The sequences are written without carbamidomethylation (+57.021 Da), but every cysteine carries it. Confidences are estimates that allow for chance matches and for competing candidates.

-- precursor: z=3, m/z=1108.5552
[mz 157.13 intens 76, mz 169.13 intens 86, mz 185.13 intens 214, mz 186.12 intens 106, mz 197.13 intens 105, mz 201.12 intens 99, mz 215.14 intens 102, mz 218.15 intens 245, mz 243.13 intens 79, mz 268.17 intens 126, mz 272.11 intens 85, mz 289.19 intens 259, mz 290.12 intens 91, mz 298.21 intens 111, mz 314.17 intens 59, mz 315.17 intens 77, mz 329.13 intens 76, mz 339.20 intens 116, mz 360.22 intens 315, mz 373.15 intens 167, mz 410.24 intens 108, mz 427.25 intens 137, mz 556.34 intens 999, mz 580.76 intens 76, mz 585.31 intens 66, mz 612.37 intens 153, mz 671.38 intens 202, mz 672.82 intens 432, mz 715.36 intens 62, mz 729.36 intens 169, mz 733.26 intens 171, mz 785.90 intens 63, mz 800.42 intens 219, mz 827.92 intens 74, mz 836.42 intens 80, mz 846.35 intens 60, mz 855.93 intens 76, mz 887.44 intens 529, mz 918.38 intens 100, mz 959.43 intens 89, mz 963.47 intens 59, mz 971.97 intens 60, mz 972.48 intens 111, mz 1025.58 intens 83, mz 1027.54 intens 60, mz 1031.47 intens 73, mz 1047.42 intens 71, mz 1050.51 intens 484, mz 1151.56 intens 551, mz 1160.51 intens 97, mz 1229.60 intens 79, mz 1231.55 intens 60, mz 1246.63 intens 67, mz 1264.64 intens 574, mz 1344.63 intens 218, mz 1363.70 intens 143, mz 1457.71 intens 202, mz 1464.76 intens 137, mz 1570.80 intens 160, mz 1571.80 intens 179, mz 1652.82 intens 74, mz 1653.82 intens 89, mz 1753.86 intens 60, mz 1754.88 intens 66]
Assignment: IALEGKPCASMADLLTGMTVLTYSEDPVAAAK, very high, 99%
PTMs: only the fixed ones
Monoisotopic mass: 3322.6499 Da
Error: -1.8 ppm
Protein: Large ribosomal subunit protein uL10 (rplJ, Q5LMQ3)
Measured neutral mass: 3322.644 Da
Matched peaks: y2+ at 218.15, y3+ at 289.19, y4+ at 360.22, y6+ at 556.34, y7+ at 671.38, y8+ at 800.42, y9+ at 887.44, y10+ at 1050.51, y11+ at 1151.56, y12+ at 1264.64, y13+ at 1363.70, y14+ at 1464.76, y16+ at 1652.82, y17+ at 1753.86, b2+ at 185.13, b3+ at 298.21, b4+ at 427.25, b6+ at 612.37, b12+ at 1229.60, b13+ at 1344.63, b13++ at 672.82, b14+ at 1457.71, b14++ at 729.36, b15+ at 1570.80, b15++ at 785.90, b16++ at 836.42, y2-NH3+ at 201.12, y12-H2O+ at 1246.63, b16-H2O+ at 1653.82, b17-H2O++ at 855.93, b19-H2O++ at 971.97, b19-NH3++ at 972.48, a2+ at 157.13, int(PV-CO) at 169.13, int(GK) at 186.12, int(PV) at 197.13, int(LT) at 215.14, int(LE) at 243.13, int(PVA) at 268.17, int(ASM-H2O) at 272.11, int(ASM) at 290.12, int(ALE) at 314.17, int(EGK) at 315.17, int(PCA) at 329.13, int(PVAA) at 339.20, int(PVAAA) at 410.24, b15+ M+1 at 1571.80

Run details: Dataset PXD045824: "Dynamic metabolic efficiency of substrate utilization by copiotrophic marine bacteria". The study covers Alteromonas macleodii and Ruegeria pomeroyi DSS-3. Experimental condition: strain: DSS-3; material: cells; medium: glucose + acetate. Proteins were subjected to digestion with trypsin. Mass spectrometer: Orbitrap Fusion.